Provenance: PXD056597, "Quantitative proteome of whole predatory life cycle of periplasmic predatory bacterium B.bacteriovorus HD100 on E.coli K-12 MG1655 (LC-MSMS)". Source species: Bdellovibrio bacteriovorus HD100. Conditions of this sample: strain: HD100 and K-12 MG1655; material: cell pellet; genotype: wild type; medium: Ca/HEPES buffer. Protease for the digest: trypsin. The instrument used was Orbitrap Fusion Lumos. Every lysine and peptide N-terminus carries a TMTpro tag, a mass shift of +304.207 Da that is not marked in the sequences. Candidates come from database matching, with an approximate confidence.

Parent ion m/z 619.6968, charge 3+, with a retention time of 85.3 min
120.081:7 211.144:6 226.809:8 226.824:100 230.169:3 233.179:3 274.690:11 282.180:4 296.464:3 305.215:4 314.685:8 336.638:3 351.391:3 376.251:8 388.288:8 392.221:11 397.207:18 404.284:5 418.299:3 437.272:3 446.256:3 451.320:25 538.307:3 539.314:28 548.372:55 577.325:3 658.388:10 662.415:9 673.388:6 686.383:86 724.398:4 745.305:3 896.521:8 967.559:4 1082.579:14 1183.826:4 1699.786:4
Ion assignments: Imm-F 120.081 | int. PL 211.144 | y2²⁺ 274.690 | int. PLA 282.180 | tag ion 305.215 | b1 376.251 | int. PLAD 397.207 | y1 451.320 | b2 539.314 | y2 548.372 | a3 658.388 | y3 662.415 | b3 686.383 | b5 896.521 | b6 967.559 | b7 1082.579
Candidate: AYFPLADLNPK (prob. 0.99)
Calculated mass: 1856.0693 Da; Mass error: -0.4 ppm; Explained intensity: 61%; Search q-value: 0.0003; Source protein: oxoglutarate dehydrogenase (succinyl-transferring) (sucA, Q6MJP2); Position in protein: 607-617; Neutral mass: 1856.069 Da; Residues whose order the peaks leave open: P4-L5